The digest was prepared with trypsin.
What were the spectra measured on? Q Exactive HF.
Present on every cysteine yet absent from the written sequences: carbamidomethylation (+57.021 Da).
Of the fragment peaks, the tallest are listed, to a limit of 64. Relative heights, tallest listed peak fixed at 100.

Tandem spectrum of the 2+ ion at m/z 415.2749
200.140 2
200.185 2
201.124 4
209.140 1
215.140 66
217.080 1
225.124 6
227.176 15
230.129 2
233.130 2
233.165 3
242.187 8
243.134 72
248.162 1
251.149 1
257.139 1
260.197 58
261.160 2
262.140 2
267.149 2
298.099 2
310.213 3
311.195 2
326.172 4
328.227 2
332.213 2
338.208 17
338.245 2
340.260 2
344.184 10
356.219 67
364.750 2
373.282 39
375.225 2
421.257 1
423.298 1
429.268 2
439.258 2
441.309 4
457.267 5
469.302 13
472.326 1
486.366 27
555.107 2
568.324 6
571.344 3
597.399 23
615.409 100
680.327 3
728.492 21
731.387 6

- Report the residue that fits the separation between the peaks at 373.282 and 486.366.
  The two peaks differ by 113.084; this matches leucine or isoleucine (L/I), residue mass 113.084.

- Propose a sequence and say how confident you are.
  TLEILLK
Reliability: 0.99

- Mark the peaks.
  215.140: b2; 225.124: internal-LE-H2O; 227.176: internal-IL; 242.187: y2-H2O; 243.134: internal-LE; 260.197: y2; 326.172: b3-H2O; 338.208: internal-LEI-H2O; 340.260: internal-ILL; 344.184: b3; 356.219: internal-LEI; 364.750: y6 2+; 373.282: y3; 429.268: a4; 439.258: b4-H2O; 457.267: b4; 469.302: internal-LEIL; 486.366: y4; 597.399: y5-H2O; 615.409: y5; 728.492: y6

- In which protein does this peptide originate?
  Uncharacterized protein LOC113510482 (LOC113510482, A0A6J1WG68), residues 288 to 294 (shared; other genes: 2).